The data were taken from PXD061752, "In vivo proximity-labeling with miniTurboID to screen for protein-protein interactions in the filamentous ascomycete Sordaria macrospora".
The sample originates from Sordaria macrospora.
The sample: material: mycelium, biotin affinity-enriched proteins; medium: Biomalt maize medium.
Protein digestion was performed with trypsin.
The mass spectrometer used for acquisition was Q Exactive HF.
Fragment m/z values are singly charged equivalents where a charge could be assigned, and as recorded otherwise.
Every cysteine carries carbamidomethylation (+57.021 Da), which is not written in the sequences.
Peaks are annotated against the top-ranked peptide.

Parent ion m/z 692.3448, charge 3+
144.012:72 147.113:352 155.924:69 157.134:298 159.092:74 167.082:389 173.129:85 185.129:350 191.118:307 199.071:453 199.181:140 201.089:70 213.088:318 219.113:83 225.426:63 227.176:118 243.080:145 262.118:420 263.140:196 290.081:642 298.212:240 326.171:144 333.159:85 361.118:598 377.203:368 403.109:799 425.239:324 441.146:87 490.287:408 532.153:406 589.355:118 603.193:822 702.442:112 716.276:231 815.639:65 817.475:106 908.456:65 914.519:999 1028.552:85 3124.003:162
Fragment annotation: 147.113 (y1+) | 377.203 (y3+) | 490.287 (y4+) | 589.355 (y5+) | 702.442 (y6+) | 817.475 (y7+) | 914.519 (y8+) | 1028.552 (y9+) | 243.080 (b2+) | 403.109 (b3+) | 532.153 (b4+) | 603.193 (b5+) | 716.276 (b6+) | 908.456 (y16-NH3++) | 157.134 (int(AI-CO)) | 185.129 (int(AI)) | 191.118 (int(AF-CO)) | 199.181 (int(IL-CO)) | 201.089 (int(EA)) | 213.088 (int(PD)) | 219.113 (int(AF)) | 227.176 (int(IL)) | 262.118 (int(FN)) | 290.081 (int(CE)) | 298.212 (int(AIL)) | 326.171 (int(PDL)) | 333.159 (int(AFN)) | 361.118 (int(CEA)) | 425.239 (int(PDLV))
Putative IDs:
1. (pyro)-QMCEAILAFNPDLVITEK (99%)
Elemental formula: C92H147N21O29S2; Precursor mass error: +0.5 ppm; Matched intensity: 84%; Bond coverage: 13 of 17; Protein's organism: Sordaria macrospora; Measured neutral mass: 2074.013 Da